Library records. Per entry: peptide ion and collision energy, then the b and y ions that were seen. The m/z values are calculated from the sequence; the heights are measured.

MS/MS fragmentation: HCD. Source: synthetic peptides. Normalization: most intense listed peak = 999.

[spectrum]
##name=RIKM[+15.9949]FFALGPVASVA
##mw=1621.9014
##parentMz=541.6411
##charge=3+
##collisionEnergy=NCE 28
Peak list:
(189.123; 242) (y2)
(270.192; 45) (b2)
(276.155; 30) (y3)
(512.294; 61) (b8(2+))
(540.805; 999) (b9(2+))
(589.331; 136) (b10(2+))
(638.865; 787) (b11(2+))
(674.384; 500) (b12(2+))
(717.900; 560) (b13(2+))
(767.434; 30) (b14(2+))
(839.460; 30) (b6)
(910.497; 30) (b7)
(1023.581; 61) (b8)
(1080.602; 61) (b9)

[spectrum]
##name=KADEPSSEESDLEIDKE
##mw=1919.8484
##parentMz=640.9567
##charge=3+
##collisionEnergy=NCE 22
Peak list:
(148.060; 480) (y1)
(200.139; 20) (b2)
(276.155; 290) (y2)
(314.650; 30) (b6(2+))
(315.166; 50) (b3)
(317.158; 30) (y5(2+))
(358.167; 60) (b7(2+))
(373.700; 170) (y6(2+))
(391.182; 589) (y3)
(422.688; 100) (b8(2+))
(431.214; 50) (y7(2+))
(444.209; 420) (b4)
(474.730; 140) (y8(2+))
(487.209; 400) (b9(2+))
(504.266; 679) (y4)
(530.725; 210) (b10(2+))
(539.251; 90) (y9(2+))
(541.262; 20) (b5)
(588.239; 500) (b11(2+))
(603.772; 30) (y10(2+))
(628.294; 260) (b6)
(633.309; 999) (y5)
(644.781; 430) (b12(2+))
(647.288; 40) (y11(2+))
(709.302; 490) (b13(2+))
(715.326; 220) (b7)
(739.331; 70) (y13(2+))
(746.393; 340) (y6)
(765.844; 110) (b14(2+))
(823.357; 110) (b15(2+))
(844.368; 370) (b8)
(861.420; 250) (y7)
(887.405; 120) (b16(2+))
(948.452; 390) (y8)
(973.411; 240) (b9)
(1060.443; 70) (b10)
(1077.495; 150) (y9)
(1175.470; 310) (b11)
(1206.537; 20) (y10)
(1288.554; 70) (b12)
(1417.597; 90) (b13)
(1530.681; 40) (b14)
(1645.708; 30) (b15)

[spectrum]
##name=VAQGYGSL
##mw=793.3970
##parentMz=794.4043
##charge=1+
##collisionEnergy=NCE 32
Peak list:
(132.102; 220) (y1)
(171.113; 527) (b2)
(219.134; 779) (y2)
(276.155; 516) (y3)
(299.171; 659) (b3)
(356.193; 999) (b4)
(439.219; 351) (y4)
(496.240; 450) (y5)
(519.256; 187) (b5)
(576.278; 143) (b6)
(624.299; 439) (y6)
(663.310; 154) (b7)
(695.336; 132) (y7)

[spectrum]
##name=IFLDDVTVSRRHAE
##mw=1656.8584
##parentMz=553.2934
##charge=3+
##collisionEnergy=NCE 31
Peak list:
(148.060; 30) (y1)
(261.160; 120) (b2)
(527.791; 90) (y9(2+))
(585.305; 120) (y10(2+))
(642.818; 250) (y11(2+))
(699.360; 999) (y12(2+))
(772.894; 549) (y13(2+))

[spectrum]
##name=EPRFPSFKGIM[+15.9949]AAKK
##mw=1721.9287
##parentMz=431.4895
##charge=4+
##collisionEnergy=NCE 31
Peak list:
(147.113; 928) (y1)
(173.626; 36) (y3(2+))
(209.145; 71) (y4(2+))
(275.208; 500) (y2)
(282.662; 143) (y5(2+))
(337.200; 143) (y9(3+))
(339.204; 71) (y6(2+))
(346.245; 321) (y3)
(367.715; 250) (y7(2+))
(383.204; 36) (b3)
(398.562; 321) (y11(3+))
(417.282; 820) (y4)
(431.763; 892) (y8(2+))
(505.297; 714) (y9(2+))
(526.282; 178) (b14(3+))
(530.272; 107) (b4)
(531.969; 250) (y14(3+))
(548.813; 999) (y10(2+))
(564.317; 250) (y5)
(597.339; 357) (y11(2+))
(627.325; 71) (b5)
(677.401; 36) (y6)
(734.423; 678) (y7)
(862.518; 71) (y8)

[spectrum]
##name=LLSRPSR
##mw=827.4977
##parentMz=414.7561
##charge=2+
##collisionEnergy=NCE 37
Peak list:
(175.119; 976) (y1)
(227.175; 325) (b2)
(262.151; 70) (y2)
(301.672; 209) (y5(2+))
(314.207; 46) (b3)
(358.214; 349) (y6(2+))
(359.204; 999) (y3)
(470.309; 232) (b4)
(602.337; 209) (y5)
(654.393; 116) (b6)
(715.421; 70) (y6)

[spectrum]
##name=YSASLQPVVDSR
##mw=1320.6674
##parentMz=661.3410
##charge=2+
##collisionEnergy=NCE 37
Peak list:
(175.119; 60) (y1)
(251.103; 130) (b2)
(262.151; 679) (y2)
(322.140; 20) (b3)
(336.687; 10) (y6(2+))
(377.178; 60) (y3)
(409.172; 40) (b4)
(476.246; 70) (y4)
(522.256; 20) (b5)
(575.315; 40) (y5)
(672.367; 999) (y6)
(800.426; 200) (y7)
(913.510; 140) (y8)
(1000.542; 160) (y9)
(1071.579; 100) (y10)
(1158.611; 60) (y11)

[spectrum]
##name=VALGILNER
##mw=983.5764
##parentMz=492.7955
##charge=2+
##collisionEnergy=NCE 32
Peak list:
(171.113; 430) (b2)
(175.119; 70) (y1)
(284.197; 80) (b3)
(304.162; 20) (y2)
(322.690; 30) (y5(2+))
(341.218; 70) (b4)
(407.743; 40) (y7(2+))
(418.204; 150) (y3)
(454.302; 10) (b5)
(531.289; 470) (y4)
(644.373; 170) (y5)
(701.394; 999) (y6)
(814.478; 549) (y7)
(885.515; 210) (y8)

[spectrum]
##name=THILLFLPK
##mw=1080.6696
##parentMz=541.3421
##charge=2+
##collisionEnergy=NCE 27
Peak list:
(147.113; 40) (y1)
(239.114; 999) (b2)
(244.166; 729) (y2)
(352.198; 400) (b3)
(357.250; 90) (y3)
(465.282; 110) (b4)
(490.818; 360) (y8(2+))
(504.318; 80) (y4)
(578.366; 110) (b5)
(617.402; 110) (y5)
(725.434; 250) (b6)
(730.486; 420) (y6)
(838.519; 180) (b7)
(843.570; 769) (y7)

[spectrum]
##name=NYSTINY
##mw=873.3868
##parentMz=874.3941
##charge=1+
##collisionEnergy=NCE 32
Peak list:
(182.081; 20) (y1)
(278.114; 999) (b2)
(296.124; 230) (y2)
(365.146; 120) (b3)
(409.208; 40) (y3)
(466.193; 20) (b4)
(579.277; 40) (b5)

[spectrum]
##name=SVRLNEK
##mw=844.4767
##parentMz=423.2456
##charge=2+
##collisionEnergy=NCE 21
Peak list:
(147.113; 529) (y1)
(187.108; 140) (b2)
(276.155; 80) (y2)
(285.672; 40) (b5(2+))
(343.209; 80) (b3)
(350.193; 60) (b6(2+))
(390.198; 60) (y3)
(456.293; 70) (b4)
(503.282; 80) (y4)
(570.336; 260) (b5)
(659.383; 160) (y5)
(699.378; 999) (b6)

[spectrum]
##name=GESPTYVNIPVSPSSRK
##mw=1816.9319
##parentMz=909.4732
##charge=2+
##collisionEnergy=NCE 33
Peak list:
(187.071; 30) (b2)
(274.103; 30) (b3)
(472.204; 20) (b5)
(574.331; 120) (y5)
(635.267; 40) (b6)
(661.363; 100) (y6)
(673.875; 10) (y12(2+))
(734.336; 50) (b7)
(760.431; 20) (y7)
(772.925; 100) (y14(2+))
(816.441; 40) (y15(2+))
(848.378; 30) (b8)
(857.484; 999) (y8)
(961.463; 50) (b9)
(970.568; 110) (y9)
(1084.611; 310) (y10)
(1183.679; 160) (y11)
(1346.743; 50) (y12)
(1447.790; 20) (y13)
(1544.843; 10) (y14)

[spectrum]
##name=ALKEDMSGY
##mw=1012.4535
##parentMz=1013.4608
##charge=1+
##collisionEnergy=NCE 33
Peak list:
(182.081; 110) (y1)
(185.128; 90) (b2)
(239.103; 50) (y2)
(313.223; 200) (b3)
(326.135; 130) (y3)
(442.266; 899) (b4)
(557.293; 999) (b5)
(688.333; 480) (b6)
(701.245; 50) (y6)
(775.365; 310) (b7)
(829.340; 709) (y7)
(832.387; 140) (b8)
(942.424; 90) (y8)

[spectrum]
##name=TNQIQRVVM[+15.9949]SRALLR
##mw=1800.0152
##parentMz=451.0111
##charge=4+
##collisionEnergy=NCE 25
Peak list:
(175.119; 30) (y1)
(216.098; 140) (b2)
(344.156; 30) (b3)
(406.248; 110) (y10(3+))
(431.750; 90) (y7(2+))
(448.935; 340) (y11(3+))
(481.284; 50) (y8(2+))
(486.629; 300) (y12(3+))
(529.315; 999) (y13(3+))
(530.818; 30) (y9(2+))
(567.330; 609) (y14(3+))